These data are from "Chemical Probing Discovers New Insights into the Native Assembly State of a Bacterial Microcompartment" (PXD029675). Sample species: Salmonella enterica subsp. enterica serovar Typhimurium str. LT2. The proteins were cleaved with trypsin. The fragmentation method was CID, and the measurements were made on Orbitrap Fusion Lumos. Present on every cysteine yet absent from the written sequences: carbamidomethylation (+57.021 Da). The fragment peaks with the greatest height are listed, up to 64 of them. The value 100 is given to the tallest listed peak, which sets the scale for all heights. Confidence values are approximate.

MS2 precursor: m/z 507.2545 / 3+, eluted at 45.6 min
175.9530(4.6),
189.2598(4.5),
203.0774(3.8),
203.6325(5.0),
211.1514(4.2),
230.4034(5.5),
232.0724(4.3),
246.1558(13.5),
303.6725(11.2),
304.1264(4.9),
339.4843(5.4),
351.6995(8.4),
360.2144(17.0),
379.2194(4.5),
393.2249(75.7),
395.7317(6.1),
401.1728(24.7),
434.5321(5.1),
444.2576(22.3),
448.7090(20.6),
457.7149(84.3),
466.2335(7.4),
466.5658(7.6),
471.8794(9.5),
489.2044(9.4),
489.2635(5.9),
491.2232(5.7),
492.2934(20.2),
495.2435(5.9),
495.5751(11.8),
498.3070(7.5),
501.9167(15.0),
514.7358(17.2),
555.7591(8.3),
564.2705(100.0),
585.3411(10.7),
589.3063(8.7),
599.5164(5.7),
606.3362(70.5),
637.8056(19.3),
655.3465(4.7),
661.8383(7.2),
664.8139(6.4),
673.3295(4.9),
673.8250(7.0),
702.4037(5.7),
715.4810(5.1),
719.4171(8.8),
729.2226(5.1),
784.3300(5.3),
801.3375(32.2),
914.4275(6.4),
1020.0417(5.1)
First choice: ERAEDEAINVFAR, high
Formula: C64H102N20O23
Calculated monoisotopic mass: 1518.7427 Da
Precursor error: -0.7 ppm
Cleavages seen: 7 of 12
Measured neutral mass: 1518.742 Da
Residues whose order the peaks leave open: E1-E6
Marked peaks:
175.9530(4.6) (?),
189.2598(4.5) (?),
203.0774(3.8) (?),
203.6325(5.0) (?),
211.1514(4.2) (?),
230.4034(5.5) (?),
232.0724(4.3) (?),
246.1558(13.5) (y2),
303.6725(11.2) (y5^2),
304.1264(4.9) (?),
339.4843(5.4) (?),
351.6995(8.4) (y6-NH3^2),
360.2144(17.0) (y6^2),
379.2194(4.5) (?),
393.2249(75.7) (y3),
395.7317(6.1) (y7^2),
401.1728(24.7) (b7^2),
434.5321(5.1) (?),
444.2576(22.3) (?),
448.7090(20.6) (b8-H2O^2),
457.7149(84.3) (b8^2),
466.2335(7.4) (?),
466.5658(7.6) (?),
471.8794(9.5) (?),
489.2044(9.4) (?),
489.2635(5.9) (?),
491.2232(5.7) (?),
492.2934(20.2) (y4),
495.2435(5.9) (?),
495.5751(11.8) (?),
498.3070(7.5) (?),
501.9167(15.0) (?),
514.7358(17.2) (b9^2),
555.7591(8.3) (b10-NH3^2),
564.2705(100.0) (b10^2),
585.3411(10.7) (?),
589.3063(8.7) (y5-NH3),
599.5164(5.7) (?),
606.3362(70.5) (y5),
637.8056(19.3) (b11^2),
655.3465(4.7) (?),
661.8383(7.2) (?),
664.8139(6.4) (b12-NH3^2),
673.3295(4.9) (b12^2),
673.8250(7.0) (b12^2 13C),
702.4037(5.7) (?),
715.4810(5.1) (?),
719.4171(8.8) (y6),
729.2226(5.1) (?),
784.3300(5.3) (?),
801.3375(32.2) (b7),
914.4275(6.4) (b8),
1020.0417(5.1) (?)